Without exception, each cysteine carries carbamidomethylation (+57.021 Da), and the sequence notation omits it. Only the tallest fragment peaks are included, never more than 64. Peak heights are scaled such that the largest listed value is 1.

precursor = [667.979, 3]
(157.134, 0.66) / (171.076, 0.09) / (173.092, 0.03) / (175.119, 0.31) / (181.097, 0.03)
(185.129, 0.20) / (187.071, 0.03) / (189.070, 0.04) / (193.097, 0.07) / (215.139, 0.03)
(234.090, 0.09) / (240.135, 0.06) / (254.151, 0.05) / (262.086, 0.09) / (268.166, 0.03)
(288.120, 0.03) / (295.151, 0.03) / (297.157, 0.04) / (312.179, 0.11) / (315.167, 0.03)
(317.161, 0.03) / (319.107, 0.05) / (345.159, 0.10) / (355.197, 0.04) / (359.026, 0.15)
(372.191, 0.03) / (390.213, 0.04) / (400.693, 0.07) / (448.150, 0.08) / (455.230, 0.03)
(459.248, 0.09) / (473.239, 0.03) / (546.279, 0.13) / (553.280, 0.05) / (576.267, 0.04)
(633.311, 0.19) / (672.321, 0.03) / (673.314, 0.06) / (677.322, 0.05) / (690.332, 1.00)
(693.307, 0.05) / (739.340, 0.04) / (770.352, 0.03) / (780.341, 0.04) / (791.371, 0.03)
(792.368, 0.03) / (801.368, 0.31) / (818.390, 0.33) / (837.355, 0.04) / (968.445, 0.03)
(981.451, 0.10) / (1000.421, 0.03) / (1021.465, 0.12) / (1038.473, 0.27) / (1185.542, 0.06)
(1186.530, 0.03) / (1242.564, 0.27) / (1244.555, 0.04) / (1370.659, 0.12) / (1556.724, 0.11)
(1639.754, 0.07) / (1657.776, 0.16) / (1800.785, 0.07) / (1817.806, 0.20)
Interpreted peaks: 175.119 -> y1 +R, 312.179 -> y2 +H, 459.248 -> y3 +F, 546.279 -> y4 +S, 633.311 -> y5 +S, 317.161 -> y5(2+), 690.332 -> y6 +G, 818.390 -> y7 +Q, 981.451 -> y8 +Y, 1038.473 -> y9 +G, 1185.542 -> y10 +F, 1242.564 -> y11 +G, 1370.659 -> y12 +K, 1556.724 -> y14 +GE, 1657.776 -> y15 +T, 1817.806 -> y16 +C, 185.129 -> b2 +AL, 345.159 -> b3 +C, 295.151 -> y2-NH3, 672.321 -> y6-H2O, 801.368 -> y7-NH3, 400.693 -> y7-H2O(2+), 677.322 -> y12-NH3(2+), 770.352 -> y14-NH3(2+), 1639.754 -> y15-H2O, 1800.785 -> y16-NH3, 157.134 -> a2, 187.071 -> internal-GE, 234.090 -> internal-CT-CO, 262.086 -> internal-CT, 288.120 -> internal-TGE, 297.157 -> internal-GEK-H2O, 315.167 -> internal-GEK, 319.107 -> internal-CTG, 390.213 -> internal-KGFG, 448.150 -> internal-CTGE
Plausible peptides:
* ALCTGEKGFGYQGSSFHR (near certain, 99%)
Calculated mass: 2000.9163 Da
Bonds covered: 15 of 17
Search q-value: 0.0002
Source protein: Peptidyl-prolyl cis-trans isomerase (BJF96_g9547, A0A2J8BQY5)
Order taken from the database: A1-L2, G5-E6

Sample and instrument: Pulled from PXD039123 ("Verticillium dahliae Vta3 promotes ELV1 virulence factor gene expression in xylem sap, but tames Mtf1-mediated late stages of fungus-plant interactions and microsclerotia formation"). In terms of species, the sample is from Verticillium dahliae JR2. Experimental condition: strain: JR2; material: mycelium; medium: potato dextrose medium; time: 5 days growth; extract: GFP-Trap pull-down eluate. The proteins underwent trypsin digestion. The instrument was Q Exactive HF. Where isotope peaks gave a fragment's charge, it was converted to its singly charged m/z.